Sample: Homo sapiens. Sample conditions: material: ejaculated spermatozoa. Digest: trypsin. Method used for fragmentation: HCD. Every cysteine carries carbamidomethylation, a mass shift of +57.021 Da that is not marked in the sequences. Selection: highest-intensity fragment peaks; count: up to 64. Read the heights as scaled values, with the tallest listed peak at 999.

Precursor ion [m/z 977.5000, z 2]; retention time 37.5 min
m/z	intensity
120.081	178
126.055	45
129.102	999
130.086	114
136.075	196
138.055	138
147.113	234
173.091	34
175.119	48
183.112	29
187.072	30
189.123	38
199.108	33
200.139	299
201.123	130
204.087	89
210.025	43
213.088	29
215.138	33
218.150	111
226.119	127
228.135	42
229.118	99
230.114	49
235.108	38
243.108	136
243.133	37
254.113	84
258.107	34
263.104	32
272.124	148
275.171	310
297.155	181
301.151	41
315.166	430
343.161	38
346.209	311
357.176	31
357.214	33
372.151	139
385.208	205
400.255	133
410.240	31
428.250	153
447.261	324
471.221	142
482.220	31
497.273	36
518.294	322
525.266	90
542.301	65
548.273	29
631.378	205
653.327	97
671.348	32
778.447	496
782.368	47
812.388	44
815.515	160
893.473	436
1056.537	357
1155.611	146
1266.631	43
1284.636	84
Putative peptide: AKDINQEVYN[+0.9840]FLATAGAK, 0.99
Mods: deamidation on N10
Formula: C87H136N22O29
Calculated monoisotopic mass: 1952.9844 Da
Precursor mass error: +0.6 ppm
Intensity explained: 83%
Cleavages seen: 15 of 17
Protein: Aconitate hydratase, mitochondrial (ACO2, Q99798)
Position in protein: 143-160
Order not fixed by the main ion series: A1-K2, N5-Q6
Assignments:
| m/z | ion |
|---|---|
| 120.081 | imm F |
| 129.102 | y1-H2O |
| 130.086 | y1-NH3 |
| 136.075 | imm Y |
| 147.113 | y1 |
| 173.091 | AT internal |
| 183.112 | b2-NH3 |
| 200.139 | b2 |
| 201.123 | y2-NH3 |
| 218.150 | y2 |
| 228.135 | IN internal |
| 229.118 | DI internal |
| 230.114 | TAG internal |
| 235.108 | N[+0.9840]F-CO internal |
| 243.108 | NQ internal |
| 258.107 | QE internal |
| 263.104 | N[+0.9840]F internal |
| 275.171 | y3 |
| 297.155 | b3-H2O |
| 301.151 | ATAG internal |
| 315.166 | b3 |
| 343.161 | DIN internal |
| 346.209 | y4 |
| 357.176 | QEV internal |
| 357.214 | KDI internal |
| 372.151 | NQE internal |
| 400.255 | a4 |
| 410.240 | b4-H2O |
| 428.250 | b4 |
| 447.261 | y5 |
| 471.221 | DINQ internal |
| 518.294 | y6 |
| 525.266 | b5-NH3 |
| 631.378 | y7 |
| 653.327 | b6-NH3 |
| 778.447 | y8 |
| 782.368 | b7-NH3 |
| 893.473 | y9 |
| 1056.537 | y10 |
| 1155.611 | y11 |
| 1266.631 | y12-H2O |
| 1284.636 | y12 |